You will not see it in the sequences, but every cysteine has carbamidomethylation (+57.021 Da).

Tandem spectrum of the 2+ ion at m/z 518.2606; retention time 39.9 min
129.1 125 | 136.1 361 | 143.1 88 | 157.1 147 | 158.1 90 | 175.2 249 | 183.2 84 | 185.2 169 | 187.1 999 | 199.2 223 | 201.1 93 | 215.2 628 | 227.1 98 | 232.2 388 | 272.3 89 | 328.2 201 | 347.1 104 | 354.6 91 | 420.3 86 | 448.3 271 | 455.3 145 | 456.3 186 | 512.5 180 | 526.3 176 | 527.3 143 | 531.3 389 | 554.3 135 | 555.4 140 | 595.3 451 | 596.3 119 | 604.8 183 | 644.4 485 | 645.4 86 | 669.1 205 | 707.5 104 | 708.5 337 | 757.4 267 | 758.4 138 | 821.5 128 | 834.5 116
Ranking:
- DVLLM(ox)TDGR, probability 0.99
Modified residues: oxidation on M5; Calculated monoisotopic mass: 1034.5066 Da; Precursor mass error: +0.0 ppm; Bonds covered: 7 of 8; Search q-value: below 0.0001; Protein: Dihydroxy-acid dehydratase (ilvD, I7FCR6); Position in protein: 477-485; Taxon: Mycolicibacterium smegmatis; Order taken from the database: D1-V2
Explained peaks:
y1-H2O 157.1
y1 175.2
a2 187.1
b2 215.2
y2 232.2
b3 328.2
y3 347.1
y6++ 354.6
y4 448.3
y5 595.3
y5 isotope 596.3
y6 708.5
y7 821.5

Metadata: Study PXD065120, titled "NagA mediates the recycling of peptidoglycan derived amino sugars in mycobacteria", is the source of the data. In terms of species, the sample is from Mycolicibacterium smegmatis. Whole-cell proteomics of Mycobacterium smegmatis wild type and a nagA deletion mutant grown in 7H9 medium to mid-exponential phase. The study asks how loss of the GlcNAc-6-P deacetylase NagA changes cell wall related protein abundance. Cells grown in 7H9 to OD600 0.8, lysed by lysozyme, bead-beating and sonication; proteins run briefly on SDS-PAGE, in-gel trypsin digestion; nanoLC on Orbitrap Fusion, HCD, label-free. Sample details: material: whole cells; medium: Middlebrook 7H9; time: mid-exponential phase (OD600 0.8); genotype: wild type. Digestion was done with trypsin. Recorded on Orbitrap Fusion. Low-resolution MS/MS; allow 0.5 m/z on fragment masses.